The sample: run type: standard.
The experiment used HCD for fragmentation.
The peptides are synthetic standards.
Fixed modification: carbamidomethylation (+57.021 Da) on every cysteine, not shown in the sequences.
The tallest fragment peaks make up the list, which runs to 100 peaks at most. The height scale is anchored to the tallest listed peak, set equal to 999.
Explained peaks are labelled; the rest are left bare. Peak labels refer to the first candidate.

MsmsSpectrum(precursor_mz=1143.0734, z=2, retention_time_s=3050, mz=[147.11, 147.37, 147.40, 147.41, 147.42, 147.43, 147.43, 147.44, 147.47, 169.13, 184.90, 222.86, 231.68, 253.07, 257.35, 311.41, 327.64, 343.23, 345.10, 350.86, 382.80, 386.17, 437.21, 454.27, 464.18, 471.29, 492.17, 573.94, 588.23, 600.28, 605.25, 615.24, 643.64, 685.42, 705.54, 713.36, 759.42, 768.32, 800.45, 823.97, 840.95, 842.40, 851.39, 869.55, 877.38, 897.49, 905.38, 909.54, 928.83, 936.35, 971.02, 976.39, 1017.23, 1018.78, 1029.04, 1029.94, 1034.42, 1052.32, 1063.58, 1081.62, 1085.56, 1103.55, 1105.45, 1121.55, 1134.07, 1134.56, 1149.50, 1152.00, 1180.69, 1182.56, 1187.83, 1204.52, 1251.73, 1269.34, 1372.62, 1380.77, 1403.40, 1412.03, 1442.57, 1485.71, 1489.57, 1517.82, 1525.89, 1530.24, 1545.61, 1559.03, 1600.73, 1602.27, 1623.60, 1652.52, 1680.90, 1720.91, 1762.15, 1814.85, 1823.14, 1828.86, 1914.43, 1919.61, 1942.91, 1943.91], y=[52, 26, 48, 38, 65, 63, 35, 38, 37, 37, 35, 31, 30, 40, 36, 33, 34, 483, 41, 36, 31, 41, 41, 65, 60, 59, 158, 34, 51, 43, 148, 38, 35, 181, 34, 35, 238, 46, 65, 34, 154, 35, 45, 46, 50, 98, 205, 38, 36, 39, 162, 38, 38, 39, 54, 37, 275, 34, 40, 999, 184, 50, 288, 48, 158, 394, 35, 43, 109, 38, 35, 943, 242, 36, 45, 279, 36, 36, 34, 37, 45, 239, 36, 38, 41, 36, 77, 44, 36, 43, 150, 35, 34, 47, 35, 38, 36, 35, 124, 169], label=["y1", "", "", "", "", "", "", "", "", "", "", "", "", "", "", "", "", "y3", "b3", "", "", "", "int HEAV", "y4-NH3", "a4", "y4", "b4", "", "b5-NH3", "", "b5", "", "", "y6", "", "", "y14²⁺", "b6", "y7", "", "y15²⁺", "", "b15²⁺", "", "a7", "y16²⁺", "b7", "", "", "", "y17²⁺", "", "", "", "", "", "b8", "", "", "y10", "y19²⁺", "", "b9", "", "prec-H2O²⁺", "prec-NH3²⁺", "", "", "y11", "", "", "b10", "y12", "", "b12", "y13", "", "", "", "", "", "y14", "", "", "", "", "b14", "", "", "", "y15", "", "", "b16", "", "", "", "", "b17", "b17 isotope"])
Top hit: DNDFIYHEAVPALDTLQPVK
Confidence in the match: firm, 99%
Close rivals: none
Formula: C104H157N25O33
Calculated monoisotopic mass: 2284.1376 Da
Intensity explained: 75%
Cleavages seen: 16 of 19
Order not fixed by the main ion series: N2-D3, P11-A12, P18-V19